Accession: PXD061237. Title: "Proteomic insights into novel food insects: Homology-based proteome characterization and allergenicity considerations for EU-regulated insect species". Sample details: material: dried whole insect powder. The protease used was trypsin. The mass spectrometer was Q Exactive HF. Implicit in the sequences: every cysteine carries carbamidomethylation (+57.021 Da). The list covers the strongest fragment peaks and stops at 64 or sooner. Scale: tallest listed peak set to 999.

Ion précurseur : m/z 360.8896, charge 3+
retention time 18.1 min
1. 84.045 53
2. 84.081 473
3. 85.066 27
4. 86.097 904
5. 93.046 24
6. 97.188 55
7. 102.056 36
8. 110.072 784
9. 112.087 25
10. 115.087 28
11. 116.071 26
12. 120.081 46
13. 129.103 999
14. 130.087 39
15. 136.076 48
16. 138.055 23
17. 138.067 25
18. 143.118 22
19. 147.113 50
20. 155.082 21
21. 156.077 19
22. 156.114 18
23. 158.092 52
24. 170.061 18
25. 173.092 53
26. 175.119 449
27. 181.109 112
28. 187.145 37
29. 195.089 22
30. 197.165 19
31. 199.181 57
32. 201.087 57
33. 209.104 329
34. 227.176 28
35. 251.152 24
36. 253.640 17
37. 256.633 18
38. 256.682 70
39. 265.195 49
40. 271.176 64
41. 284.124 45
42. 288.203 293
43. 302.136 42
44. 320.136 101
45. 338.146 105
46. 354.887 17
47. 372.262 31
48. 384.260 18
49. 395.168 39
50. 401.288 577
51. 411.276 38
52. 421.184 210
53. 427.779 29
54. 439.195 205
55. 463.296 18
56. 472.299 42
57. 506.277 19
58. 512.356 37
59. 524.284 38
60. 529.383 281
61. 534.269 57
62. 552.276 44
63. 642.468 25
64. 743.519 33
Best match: HAETIKILR (confident)
Modified residues: none
Formula: C48H85N15O13
Mass error: +1.7 ppm
Share of listed intensity explained: 77%
Backbone bonds with an ion: 8 of 8
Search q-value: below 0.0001
Peak assignments:
175.119	y1
288.203	y2
401.288	y3
529.383	y4
265.195	y4++
642.468	y5
743.519	y6
372.262	y6++
472.299	y8++
209.104	b2
338.146	b3
439.195	b4
552.276	b5
158.092	y1-NH3
271.176	y2-NH3
384.260	y3-NH3
512.356	y4-NH3
256.682	y4-NH3++
427.779	y7-H2O++
463.296	y8-H2O++
320.136	b3-H2O
421.184	b4-H2O
534.269	b5-H2O
181.109	a2
524.284	a5
354.887	precursor-H2O+++
173.092	internal AE-CO
199.181	internal IL-CO
201.087	internal AE
227.176	internal IL
284.124	internal AET-H2O
302.136	internal AET
84.045	E-H2O immonium
84.081	K-NH3 immonium
86.097	L/I immonium
102.056	E immonium
110.072	H immonium
112.087	R-NH3 immonium